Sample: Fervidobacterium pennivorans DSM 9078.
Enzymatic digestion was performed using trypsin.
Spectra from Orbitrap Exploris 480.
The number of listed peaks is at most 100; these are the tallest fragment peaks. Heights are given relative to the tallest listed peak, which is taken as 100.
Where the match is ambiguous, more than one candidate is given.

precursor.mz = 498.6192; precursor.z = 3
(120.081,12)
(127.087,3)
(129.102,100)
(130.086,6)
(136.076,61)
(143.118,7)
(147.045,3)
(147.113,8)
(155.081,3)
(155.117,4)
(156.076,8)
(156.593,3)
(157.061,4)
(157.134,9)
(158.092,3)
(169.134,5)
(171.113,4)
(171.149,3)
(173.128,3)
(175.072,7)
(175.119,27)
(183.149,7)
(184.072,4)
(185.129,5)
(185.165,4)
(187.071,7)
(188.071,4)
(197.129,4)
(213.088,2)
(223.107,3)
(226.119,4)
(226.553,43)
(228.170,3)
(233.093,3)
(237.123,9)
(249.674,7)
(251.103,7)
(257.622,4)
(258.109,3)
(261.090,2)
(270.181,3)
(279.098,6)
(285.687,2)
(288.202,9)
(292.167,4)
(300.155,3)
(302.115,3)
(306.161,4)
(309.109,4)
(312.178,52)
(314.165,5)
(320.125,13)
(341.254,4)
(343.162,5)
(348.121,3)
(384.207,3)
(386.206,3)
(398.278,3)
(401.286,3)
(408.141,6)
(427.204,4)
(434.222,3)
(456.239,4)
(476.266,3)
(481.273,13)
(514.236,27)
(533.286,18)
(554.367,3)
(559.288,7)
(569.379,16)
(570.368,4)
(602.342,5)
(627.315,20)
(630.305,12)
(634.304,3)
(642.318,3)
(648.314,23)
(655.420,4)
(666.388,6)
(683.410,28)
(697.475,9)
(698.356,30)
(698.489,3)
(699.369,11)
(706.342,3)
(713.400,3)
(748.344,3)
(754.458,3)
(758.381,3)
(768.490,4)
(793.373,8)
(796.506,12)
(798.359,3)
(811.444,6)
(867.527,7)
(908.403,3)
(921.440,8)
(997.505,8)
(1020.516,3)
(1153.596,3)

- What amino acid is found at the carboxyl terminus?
  Arginine, written R.

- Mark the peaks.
  175.12 (y1 +R); 312.18 (y2 +H); 156.59 (y2^2+); 427.20 (y3 +D); 514.24 (y4 +S); 257.62 (y4^2+); 627.32 (y5 +I); 314.17 (y5^2+); 698.36 (y6 +A); 811.44 (y7 +I); 997.51 (y9 +GE); 1153.60 (y11 +GV); 228.17 (b2 +KV); 341.25 (b3 +I); 398.28 (b4 +G); 554.37 (b6 +VG); 683.41 (b7 +E); 867.53 (b9 +IA); 158.09 (y1-17); 666.39 (b7-17); 270.18 (int VIG); 300.16 (int GEI); 343.16 (int GVGE)

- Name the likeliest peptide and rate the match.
  KVIGVGEIAISDHR
Probability: 0.99
Not ruled out: n/a

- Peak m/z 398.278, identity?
  The peak at m/z 398.278 is b4: the first 4 residues (KVIG), charge 1+.

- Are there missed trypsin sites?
  1, C-terminal to K1.